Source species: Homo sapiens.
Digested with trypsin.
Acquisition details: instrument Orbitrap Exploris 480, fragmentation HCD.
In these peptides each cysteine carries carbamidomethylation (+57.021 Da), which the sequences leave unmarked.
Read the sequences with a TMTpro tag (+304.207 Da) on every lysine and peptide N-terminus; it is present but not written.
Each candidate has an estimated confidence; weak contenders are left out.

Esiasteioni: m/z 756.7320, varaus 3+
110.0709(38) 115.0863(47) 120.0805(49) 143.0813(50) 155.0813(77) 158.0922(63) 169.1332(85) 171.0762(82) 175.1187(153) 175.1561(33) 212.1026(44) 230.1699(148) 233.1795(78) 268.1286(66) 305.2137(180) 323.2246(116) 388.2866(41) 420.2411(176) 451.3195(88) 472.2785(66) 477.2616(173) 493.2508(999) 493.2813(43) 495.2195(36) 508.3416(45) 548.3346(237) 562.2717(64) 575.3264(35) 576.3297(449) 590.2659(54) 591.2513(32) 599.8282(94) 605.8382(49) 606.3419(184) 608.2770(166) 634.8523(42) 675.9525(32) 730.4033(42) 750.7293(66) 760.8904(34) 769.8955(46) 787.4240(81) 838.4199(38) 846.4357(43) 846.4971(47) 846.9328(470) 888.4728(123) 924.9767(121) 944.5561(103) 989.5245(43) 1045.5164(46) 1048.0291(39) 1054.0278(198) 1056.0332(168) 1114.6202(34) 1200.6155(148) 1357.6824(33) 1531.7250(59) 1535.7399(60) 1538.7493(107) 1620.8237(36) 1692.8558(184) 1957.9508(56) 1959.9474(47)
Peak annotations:
imm F 120.08
PG internal 155.08
y1-NH3 158.09
y1 175.12
PGG internal 212.10
cleaved tag 305.21
b1 420.24
b2 477.26
y5 493.25
PGGPGE internal 495.22
a3 548.33
b3 576.33
y6-NH3 591.25
y9++ 599.83
y6 608.28
b5 730.40
precursor-H2O+++ 750.73
y13-H2O++ 760.89
y13++ 769.90
b6 787.42
y15-NH3++ 838.42
y15++ 846.93
b13++ 888.47
y17++ 924.98
y15 1692.86
Rank 1: DGVPGGPGETGKN[+0.9840]GGFGR (very high, 99%)
Mods: deamidation on N13 | Molecular formula: C85[13C]14H156N24[15N]4O32 | Calculated monoisotopic mass: 2267.1792 Da | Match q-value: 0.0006 | Protein: Collagen alpha-3(VI) chain (COL6A3, P12111) | Location: 2185-2202 | Organism: Homo sapiens | Neutral mass: 2267.174 Da